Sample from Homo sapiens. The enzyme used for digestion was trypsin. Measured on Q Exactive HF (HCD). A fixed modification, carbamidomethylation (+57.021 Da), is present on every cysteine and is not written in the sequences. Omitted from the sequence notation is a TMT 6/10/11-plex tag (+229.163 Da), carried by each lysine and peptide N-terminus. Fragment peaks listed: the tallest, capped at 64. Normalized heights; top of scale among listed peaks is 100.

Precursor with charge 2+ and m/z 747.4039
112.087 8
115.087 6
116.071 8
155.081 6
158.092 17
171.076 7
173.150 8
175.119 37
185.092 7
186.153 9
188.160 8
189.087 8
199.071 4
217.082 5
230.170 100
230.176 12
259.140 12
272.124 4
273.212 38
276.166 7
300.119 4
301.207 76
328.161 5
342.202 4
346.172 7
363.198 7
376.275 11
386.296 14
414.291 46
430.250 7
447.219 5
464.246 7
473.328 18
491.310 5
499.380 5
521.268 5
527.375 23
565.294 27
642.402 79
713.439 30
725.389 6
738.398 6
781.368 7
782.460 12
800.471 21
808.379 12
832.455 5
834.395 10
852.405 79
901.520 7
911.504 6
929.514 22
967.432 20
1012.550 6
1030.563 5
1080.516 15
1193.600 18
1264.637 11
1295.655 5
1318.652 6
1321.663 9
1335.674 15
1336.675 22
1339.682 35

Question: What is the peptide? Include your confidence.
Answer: ALLDASETTSTR (prob. 99%)

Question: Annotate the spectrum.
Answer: 175.119 -> y1, 276.166 -> y2, 363.198 -> y3, 464.246 -> y4, 565.294 -> y5, 781.368 -> y7, 852.405 -> y8, 967.432 -> y9, 1080.516 -> y10, 1193.600 -> y11, 301.207 -> b1, 414.291 -> b2, 527.375 -> b3, 642.402 -> b4, 713.439 -> b5, 800.471 -> b6, 929.514 -> b7, 1030.563 -> b8, 158.092 -> y1-NH3, 259.140 -> y2-NH3, 346.172 -> y3-NH3, 447.219 -> y4-NH3, 834.395 -> y8-H2O, 782.460 -> b6-H2O, 911.504 -> b7-H2O, 1012.550 -> b8-H2O, 273.212 -> a1, 386.296 -> a2, 499.380 -> a3, 901.520 -> a7, 738.398 -> p-H2O²⁺, 171.076 -> internal TS-H2O, 189.087 -> internal TS, 199.071 -> internal SE-H2O, 217.082 -> internal SE, 342.202 -> internal LLD, 112.087 -> immonium R-NH3, 230.170 -> cleaved tag

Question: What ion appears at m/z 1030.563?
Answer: m/z 1030.563 = b8; the first 8 residues (ALLDASET), charge 1+.

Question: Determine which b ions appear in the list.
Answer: b1, b2, b3, b4, b5, b6, b7 and b8.

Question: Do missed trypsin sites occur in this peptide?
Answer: None present.